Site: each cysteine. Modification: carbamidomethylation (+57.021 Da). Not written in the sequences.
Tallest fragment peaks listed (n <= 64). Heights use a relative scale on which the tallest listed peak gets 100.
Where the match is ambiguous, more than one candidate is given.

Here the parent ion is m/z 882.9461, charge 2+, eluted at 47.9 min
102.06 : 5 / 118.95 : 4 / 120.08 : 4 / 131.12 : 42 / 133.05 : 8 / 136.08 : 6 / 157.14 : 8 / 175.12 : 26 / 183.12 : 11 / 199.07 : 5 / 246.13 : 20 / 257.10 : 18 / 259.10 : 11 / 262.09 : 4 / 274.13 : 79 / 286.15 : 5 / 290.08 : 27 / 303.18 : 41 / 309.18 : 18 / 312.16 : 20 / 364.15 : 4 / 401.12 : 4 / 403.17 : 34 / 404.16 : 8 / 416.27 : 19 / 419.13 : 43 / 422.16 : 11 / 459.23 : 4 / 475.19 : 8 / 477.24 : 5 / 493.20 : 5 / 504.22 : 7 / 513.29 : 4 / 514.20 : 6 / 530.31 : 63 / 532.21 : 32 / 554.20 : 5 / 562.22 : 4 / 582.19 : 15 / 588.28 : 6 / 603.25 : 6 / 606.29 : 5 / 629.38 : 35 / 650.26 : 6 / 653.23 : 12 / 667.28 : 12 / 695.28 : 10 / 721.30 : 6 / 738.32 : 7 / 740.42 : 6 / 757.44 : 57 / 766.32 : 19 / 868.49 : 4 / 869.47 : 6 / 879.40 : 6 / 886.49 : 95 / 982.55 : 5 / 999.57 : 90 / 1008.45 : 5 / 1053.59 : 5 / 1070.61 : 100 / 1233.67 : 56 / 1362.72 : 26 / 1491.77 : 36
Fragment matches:
ion	m/z
immonium E	102.06
immonium C(cam)	133.05
immonium Y	136.08
y1	175.12
a2	246.13
EE internal	259.10
CE-CO internal	262.09
b2	274.13
y2-NH3	286.15
CE internal	290.08
y2	303.18
EYA internal	364.15
CEE-H2O internal	401.12
b3	403.17
y3	416.27
CEE internal	419.13
EEY internal	422.16
EYAL internal	477.24
EEYA internal	493.20
a4	504.22
y4-NH3	513.29
b4-H2O	514.20
y4	530.31
b4	532.21
CEEY internal	582.19
y5	629.38
a5	667.28
b5	695.28
a6	738.32
y6-NH3	740.42
y6	757.44
b6	766.32
y7-NH3	869.47
b7	879.40
y7	886.49
y8-NH3	982.55
y8	999.57
b8	1008.45
y9-NH3	1053.59
y9	1070.61
y10	1233.67
y11	1362.72
y12	1491.77
Candidate: LCEEYALEQVNIQR
How sure: 99%
Alternative assignments: none
Modified residues: only the fixed ones
Chemical formula: C75H121N21O26S
Mass error: +15.0 ppm
Intensity explained: 84%
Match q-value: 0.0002
Species: Carnobacterium maltaromaticum
Order not fixed by the main ion series: L1-C2

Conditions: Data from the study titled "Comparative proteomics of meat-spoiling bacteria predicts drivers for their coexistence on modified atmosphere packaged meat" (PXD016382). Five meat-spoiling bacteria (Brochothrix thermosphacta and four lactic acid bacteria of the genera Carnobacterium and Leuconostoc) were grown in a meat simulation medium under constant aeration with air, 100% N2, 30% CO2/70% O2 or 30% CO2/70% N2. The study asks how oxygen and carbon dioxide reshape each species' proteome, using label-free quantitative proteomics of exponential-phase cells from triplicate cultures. Sample conditions: material: bacterial cells; medium: meat simulation medium; time: exponential growth phase. Proteins were subjected to digestion with trypsin. Peptides were fragmented with HCD and the spectra were recorded on Q Exactive HF-X.